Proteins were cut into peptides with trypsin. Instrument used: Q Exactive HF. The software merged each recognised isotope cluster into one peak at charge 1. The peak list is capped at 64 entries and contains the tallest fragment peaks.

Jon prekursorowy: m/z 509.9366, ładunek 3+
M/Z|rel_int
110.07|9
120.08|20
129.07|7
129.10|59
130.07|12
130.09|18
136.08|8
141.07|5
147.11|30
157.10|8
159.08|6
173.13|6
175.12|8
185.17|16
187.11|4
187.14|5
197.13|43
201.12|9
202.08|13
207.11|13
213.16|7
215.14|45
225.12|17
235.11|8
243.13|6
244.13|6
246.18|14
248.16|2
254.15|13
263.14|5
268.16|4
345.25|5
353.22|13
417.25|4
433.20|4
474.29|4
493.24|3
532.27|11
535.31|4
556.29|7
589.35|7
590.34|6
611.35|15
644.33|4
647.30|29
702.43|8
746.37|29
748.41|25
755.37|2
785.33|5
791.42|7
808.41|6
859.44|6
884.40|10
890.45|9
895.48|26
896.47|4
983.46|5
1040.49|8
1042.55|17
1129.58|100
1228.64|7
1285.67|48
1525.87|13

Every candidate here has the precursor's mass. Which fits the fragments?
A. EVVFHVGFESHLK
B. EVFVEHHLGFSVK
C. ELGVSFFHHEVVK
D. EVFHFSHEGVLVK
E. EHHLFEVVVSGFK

Answer: C
The b and y ion matches total 1 for A, 2 for B, 13 for C, 3 for D and 1 for E.

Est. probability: 99%
Fragment ions: 147.11 (y1) | 246.18 (y2) | 345.25 (y3) | 173.13 (y3^2) | 474.29 (y4) | 611.35 (y5) | 748.41 (y6) | 895.48 (y7) | 1042.55 (y8) | 1129.58 (y9) | 1228.64 (y10) | 1285.67 (y11) | 243.13 (b2) | 129.10 (y1-H2O) | 130.09 (y1-NH3) | 556.29 (y9-H2O^2) | 225.12 (b2-H2O) | 215.14 (a2) | 157.10 (internal-GV) | 187.11 (internal-VS) | 207.11 (internal-SF-CO) | 235.11 (internal-SF) | 244.13 (internal-GVS) | 110.07 (imm(H)) | 120.08 (imm(F))